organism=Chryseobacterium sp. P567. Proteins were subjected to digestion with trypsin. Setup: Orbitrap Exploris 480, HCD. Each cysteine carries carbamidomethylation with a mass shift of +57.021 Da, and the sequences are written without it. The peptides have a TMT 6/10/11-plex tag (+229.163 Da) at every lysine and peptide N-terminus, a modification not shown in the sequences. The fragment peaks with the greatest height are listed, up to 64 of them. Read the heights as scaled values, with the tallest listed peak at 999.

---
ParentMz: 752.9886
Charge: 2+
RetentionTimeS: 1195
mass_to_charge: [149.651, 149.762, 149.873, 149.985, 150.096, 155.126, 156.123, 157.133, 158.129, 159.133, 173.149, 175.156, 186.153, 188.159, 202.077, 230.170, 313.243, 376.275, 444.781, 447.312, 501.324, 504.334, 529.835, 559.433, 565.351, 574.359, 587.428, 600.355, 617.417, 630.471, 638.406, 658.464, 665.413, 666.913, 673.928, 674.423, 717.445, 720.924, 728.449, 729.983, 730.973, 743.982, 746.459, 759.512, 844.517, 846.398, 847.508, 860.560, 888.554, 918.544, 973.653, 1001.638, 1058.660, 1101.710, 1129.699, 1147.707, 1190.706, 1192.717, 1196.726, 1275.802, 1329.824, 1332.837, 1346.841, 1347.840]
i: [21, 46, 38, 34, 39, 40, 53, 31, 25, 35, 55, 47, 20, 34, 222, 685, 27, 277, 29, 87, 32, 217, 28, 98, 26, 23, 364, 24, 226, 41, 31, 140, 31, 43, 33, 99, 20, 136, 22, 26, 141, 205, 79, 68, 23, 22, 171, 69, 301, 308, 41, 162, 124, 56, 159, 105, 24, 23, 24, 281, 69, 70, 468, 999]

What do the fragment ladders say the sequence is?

Since the precursor at m/z 752.9886 has charge 2+, its neutral mass is 1503.963 Da.

y fragments, read from the C-terminus, starting with one water and one proton (19.018):
y1 376.275: +357.257 = K(+229.16)
y2 447.312: +71.037 = A
y3 504.334: +57.022 = G
y4 617.417: +113.083 = L/I
y5 746.459: +129.042 = E
y6 847.508: +101.049 = T
y7 918.544: +71.036 = A
Remainder from the last y ion to MH+: 586.43 = K(+229.16) with the terminal +229.16

b fragments, read from the N-terminus, starting with one proton (1.007):
b1 587.428: +586.421 = K(+229.16) with the terminal +229.16
b2 658.464: +71.036 = A
b3 759.512: +101.048 = T
b4 888.554: +129.042 = E
b5 1001.638: +113.084 = L/I
b6 1058.660: +57.022 = G
b7 1129.699: +71.039 = A
Beyond the last b ion, up to the whole peptide (MH+, less water): 357.26 = K(+229.16)

Match: KATELGAK, calculated mass 1503.959 Da. Note that the steps do not separate L from I.

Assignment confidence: near certain
Annotation: whole tag = 230.170, y1 = 376.275, b4^2 = 444.781, y2 = 447.312, b5^2 = 501.324, y3 = 504.334, b6^2 = 529.835, a1 = 559.433, b7^2 = 565.351, b1 = 587.428, y4 = 617.417, a2 = 630.471, b2 = 658.464, y5-H2O = 728.449, p-H2O^2 = 743.982, y5 = 746.459, b3 = 759.512, y6 = 847.508, a4 = 860.560, b4 = 888.554, y7 = 918.544, b5 = 1001.638, b6 = 1058.660, b7 = 1129.699